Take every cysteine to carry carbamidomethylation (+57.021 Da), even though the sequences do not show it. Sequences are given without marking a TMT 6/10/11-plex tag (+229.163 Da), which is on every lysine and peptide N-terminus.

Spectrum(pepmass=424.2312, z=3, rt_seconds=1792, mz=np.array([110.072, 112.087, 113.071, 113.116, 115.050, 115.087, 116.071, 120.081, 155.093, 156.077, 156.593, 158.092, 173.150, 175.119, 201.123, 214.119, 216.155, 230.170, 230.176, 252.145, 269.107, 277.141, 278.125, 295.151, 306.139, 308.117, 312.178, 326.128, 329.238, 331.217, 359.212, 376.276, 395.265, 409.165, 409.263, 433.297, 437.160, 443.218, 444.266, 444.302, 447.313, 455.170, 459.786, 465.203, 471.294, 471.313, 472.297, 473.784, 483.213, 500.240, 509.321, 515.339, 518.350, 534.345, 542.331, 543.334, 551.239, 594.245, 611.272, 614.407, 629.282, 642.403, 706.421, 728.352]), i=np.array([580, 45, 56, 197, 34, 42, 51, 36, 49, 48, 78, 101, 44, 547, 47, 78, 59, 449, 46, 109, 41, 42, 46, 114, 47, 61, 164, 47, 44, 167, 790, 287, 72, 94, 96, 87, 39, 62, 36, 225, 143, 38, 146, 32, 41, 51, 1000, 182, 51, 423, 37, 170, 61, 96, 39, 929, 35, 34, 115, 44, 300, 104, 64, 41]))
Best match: ELAVEGMHR
Chance of being right: 99%
Modifications: only the fixed ones
Chemical formula: C51[13C]4H92N15[15N]O16S
Theoretical neutral mass: 1269.6702 Da
Cleavages seen: 8 of 8
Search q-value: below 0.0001
From protein: Leucine--tRNA ligase, cytoplasmic (LARS1, Q9P2J5)
Protein's organism: Homo sapiens
Explained peaks:
110.072  immonium H
112.087  immonium R-NH3
156.593  y2++
158.092  y1-NH3+
175.119  y1+
230.170  whole tag
269.107  int MH
295.151  y2-NH3+
306.139  y5-H2O++
312.178  y2+
326.128  int GMH
331.217  a1+
359.212  b1+
443.218  y3+
444.302  a2+
455.170  int EGMH
472.297  b2+
483.213  y4-NH3+
500.240  y4+
515.339  a3+
543.334  b3+
611.272  y5-H2O+
614.407  a4+
629.282  y5+
642.403  b4+
728.352  y6+

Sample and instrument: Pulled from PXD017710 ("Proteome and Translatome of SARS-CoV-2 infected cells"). Taxonomy: Homo sapiens. Conditions of this sample: run type: fraction series; material: cells; fraction: 3. Protease for the digest: trypsin. For these measurements the instrument was Q Exactive HF and fragmentation was done by HCD.